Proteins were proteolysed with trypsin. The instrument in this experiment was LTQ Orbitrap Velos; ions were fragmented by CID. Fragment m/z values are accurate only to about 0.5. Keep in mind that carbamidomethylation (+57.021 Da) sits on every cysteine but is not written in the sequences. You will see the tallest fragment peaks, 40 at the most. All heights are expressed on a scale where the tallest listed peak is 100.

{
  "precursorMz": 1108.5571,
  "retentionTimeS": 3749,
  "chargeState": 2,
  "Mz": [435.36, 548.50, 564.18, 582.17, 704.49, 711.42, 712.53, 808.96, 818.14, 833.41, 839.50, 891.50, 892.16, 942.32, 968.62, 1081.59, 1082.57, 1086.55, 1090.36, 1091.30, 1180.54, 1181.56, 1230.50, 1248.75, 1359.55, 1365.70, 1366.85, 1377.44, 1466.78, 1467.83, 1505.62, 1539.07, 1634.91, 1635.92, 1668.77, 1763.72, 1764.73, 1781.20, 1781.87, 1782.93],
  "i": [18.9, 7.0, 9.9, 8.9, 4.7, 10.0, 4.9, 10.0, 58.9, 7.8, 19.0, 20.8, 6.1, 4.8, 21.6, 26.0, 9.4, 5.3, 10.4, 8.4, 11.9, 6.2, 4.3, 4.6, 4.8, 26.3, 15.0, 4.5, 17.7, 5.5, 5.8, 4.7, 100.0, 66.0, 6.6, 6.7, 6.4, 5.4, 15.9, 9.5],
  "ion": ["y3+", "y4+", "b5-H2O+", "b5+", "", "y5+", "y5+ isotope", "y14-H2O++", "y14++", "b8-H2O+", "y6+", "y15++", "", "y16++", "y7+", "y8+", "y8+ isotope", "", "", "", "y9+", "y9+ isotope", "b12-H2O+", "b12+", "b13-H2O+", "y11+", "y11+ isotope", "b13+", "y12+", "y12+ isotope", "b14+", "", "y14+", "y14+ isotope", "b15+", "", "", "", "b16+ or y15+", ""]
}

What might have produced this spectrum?
1. MSDTFPATGQVLEQYIFLR (confident)